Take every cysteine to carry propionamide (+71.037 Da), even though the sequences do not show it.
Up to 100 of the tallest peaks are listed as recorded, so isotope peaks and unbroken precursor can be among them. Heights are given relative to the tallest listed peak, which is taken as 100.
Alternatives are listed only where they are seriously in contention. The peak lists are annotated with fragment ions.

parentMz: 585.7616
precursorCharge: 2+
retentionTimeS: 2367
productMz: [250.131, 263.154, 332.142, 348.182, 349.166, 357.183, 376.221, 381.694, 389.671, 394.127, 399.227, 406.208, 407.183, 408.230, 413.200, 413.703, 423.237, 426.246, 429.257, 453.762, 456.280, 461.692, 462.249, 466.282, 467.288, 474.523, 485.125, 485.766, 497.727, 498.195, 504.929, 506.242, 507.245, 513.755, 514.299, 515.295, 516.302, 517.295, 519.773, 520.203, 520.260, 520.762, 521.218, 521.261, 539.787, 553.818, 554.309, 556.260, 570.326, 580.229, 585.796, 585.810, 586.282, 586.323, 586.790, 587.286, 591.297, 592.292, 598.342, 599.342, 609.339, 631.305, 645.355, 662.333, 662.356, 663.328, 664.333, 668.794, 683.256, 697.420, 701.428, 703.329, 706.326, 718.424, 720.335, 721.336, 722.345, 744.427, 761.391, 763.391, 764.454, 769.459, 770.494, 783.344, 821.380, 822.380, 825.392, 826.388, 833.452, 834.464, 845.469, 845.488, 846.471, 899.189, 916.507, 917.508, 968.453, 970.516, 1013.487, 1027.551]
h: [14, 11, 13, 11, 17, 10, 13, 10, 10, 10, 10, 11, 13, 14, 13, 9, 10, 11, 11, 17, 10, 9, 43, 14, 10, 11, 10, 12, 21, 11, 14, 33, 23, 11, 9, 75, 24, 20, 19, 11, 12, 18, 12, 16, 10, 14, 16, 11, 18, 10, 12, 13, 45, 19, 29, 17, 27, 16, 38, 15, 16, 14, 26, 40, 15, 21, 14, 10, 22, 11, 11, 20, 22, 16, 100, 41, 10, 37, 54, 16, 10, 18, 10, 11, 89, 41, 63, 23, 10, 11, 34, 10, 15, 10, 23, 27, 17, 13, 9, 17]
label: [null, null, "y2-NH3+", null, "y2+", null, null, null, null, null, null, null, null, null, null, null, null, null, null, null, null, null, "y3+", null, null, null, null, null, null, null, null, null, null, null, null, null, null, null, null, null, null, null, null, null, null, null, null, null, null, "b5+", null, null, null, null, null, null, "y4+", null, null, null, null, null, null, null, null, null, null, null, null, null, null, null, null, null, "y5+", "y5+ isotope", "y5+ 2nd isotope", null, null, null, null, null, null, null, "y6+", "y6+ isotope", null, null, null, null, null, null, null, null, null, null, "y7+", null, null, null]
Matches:
1) SDFTEEICR - very high
Mods: only the fixed ones | Monoisotopic mass: 1169.5023 Da | Precursor error: +5.4 ppm | Matched intensity: 21% | Bonds covered: 6 of 8 | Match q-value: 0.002 | Protein's organism: Homo sapiens | Precursor neutral mass: 1169.509 Da | Cleavage: one end was not made by the enzyme | Order taken from the database: S1-D2, C8-R9

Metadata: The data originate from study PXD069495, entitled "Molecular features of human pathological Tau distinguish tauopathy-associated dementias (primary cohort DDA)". The origin of the sample is Homo sapiens. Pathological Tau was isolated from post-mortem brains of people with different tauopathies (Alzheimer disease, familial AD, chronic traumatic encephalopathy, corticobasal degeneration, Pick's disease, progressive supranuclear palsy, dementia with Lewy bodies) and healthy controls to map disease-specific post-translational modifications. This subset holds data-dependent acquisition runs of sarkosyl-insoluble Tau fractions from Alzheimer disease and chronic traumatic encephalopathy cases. Conditions of this sample: material: cerebral cortex; clinical group: chronic traumatic encephalopathy; extract: sarkosyl-insoluble fraction. Protease for the digest: trypsin. The mass spectrometer was timsTOF Pro.